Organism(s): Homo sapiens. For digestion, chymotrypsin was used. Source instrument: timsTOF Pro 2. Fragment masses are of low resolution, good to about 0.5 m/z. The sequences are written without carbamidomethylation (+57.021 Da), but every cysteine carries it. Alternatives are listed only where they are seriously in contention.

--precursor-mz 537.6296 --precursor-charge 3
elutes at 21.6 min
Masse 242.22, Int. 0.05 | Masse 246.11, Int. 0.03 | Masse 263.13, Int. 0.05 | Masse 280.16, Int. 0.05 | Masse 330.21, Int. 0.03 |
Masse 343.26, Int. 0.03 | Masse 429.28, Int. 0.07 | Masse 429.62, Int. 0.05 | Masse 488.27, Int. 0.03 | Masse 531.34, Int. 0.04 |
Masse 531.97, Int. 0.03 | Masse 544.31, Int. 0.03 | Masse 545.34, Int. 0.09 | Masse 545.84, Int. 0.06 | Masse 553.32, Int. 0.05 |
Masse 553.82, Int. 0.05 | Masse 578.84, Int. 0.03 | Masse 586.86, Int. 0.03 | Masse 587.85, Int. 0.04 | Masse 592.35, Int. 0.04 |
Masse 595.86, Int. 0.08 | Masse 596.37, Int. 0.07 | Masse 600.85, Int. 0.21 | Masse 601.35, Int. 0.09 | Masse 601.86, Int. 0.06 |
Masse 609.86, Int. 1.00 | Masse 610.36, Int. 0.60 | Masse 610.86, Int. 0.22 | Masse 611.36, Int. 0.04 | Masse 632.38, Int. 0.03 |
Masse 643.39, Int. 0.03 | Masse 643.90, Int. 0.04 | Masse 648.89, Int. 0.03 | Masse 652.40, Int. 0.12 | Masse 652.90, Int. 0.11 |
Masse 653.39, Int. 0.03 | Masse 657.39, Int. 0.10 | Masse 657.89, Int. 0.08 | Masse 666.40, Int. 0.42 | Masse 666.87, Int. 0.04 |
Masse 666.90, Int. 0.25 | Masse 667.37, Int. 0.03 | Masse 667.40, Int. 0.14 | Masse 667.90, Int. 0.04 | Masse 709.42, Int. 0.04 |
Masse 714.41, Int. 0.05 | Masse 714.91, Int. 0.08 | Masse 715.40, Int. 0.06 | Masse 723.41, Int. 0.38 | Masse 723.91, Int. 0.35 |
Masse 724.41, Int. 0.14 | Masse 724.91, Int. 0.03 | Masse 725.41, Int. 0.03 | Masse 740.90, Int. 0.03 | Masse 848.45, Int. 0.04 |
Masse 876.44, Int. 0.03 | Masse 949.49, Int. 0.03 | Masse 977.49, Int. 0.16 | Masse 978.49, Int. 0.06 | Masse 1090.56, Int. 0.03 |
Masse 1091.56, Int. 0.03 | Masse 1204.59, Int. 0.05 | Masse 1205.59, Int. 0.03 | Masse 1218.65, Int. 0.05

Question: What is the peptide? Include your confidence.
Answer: IKTSTTVRTTEINF
Posterior probability: 99%
Other contenders: none found

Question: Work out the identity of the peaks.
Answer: b2 at 242.22, y2-NH3 at 263.13, y2 at 280.16, b3 at 343.26, b5 at 531.34, b10^2 at 545.34, b11-H2O^2 at 600.85, b11^2 at 609.86, b6 at 632.38, b12-H2O^2 at 657.39, b12^2 at 666.40, b13^2 at 723.41, b11 at 1218.65

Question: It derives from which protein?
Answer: Cellular retinoic acid-binding protein 2 (CRABP2, P29373), residues 53 to 66; the same sequence is also encoded elsewhere (other genes: 1).